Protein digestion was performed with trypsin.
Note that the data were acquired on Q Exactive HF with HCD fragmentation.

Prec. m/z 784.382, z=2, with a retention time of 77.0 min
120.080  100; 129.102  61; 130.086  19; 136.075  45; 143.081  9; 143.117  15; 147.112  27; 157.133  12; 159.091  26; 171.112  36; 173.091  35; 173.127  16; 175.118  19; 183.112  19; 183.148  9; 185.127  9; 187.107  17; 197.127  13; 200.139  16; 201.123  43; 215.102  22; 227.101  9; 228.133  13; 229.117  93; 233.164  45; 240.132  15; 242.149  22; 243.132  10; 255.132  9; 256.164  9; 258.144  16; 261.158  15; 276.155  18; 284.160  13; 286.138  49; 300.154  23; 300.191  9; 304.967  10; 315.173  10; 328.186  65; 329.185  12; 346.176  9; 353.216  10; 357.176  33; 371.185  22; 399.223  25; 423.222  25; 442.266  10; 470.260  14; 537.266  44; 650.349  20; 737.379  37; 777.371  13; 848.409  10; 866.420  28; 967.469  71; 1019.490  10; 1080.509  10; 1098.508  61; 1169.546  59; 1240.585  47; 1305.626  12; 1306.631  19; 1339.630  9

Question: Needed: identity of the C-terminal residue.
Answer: It is lysine (K).

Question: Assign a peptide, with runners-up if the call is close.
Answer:
  LDVAAMTESLNFEK: secure

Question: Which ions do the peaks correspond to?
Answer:
| m/z | ion |
|---|---|
| 147.112 | y1 |
| 276.155 | y2 |
| 423.222 | y3 |
| 537.266 | y4 |
| 650.349 | y5 |
| 737.379 | y6 |
| 866.420 | y7 |
| 967.469 | y8 |
| 1098.508 | y9 |
| 1169.546 | y10 |
| 1240.585 | y11 |
| 229.117 | b2 |
| 328.186 | b3 |
| 399.223 | b4 |
| 470.260 | b5 |
| 129.102 | y1-H2O |
| 130.086 | y1-NH3 |
| 258.144 | y2-H2O |
| 848.409 | y7-H2O |
| 201.123 | a2 |
| 300.191 | a3 |
| 442.266 | a5 |
| 143.081 | int. AA |
| 143.117 | int. VA-CO |
| 171.112 | int. VA |
| 187.107 | int. DV-CO |
| 200.139 | int. LN-CO |
| 215.102 | int. DV |
| 228.133 | int. LN |
| 242.149 | int. VAA |
| 286.138 | int. DVA |
| 357.176 | int. DVAA |
| 120.080 | imm(F) |

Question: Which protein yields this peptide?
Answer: Epithelial splicing regulatory protein 1 (Esrp1, Q3US41), residues 156 to 169.

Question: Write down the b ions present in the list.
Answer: b2, b3, b4 and b5.

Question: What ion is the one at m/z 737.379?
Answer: It is y6 at m/z 737.379: the last 6 residues (SLNFEK), charge 1+.

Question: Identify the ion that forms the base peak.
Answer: The ion imm(F) gives the peak at m/z 120.080; it corresponds to the immonium ion of phenylalanine.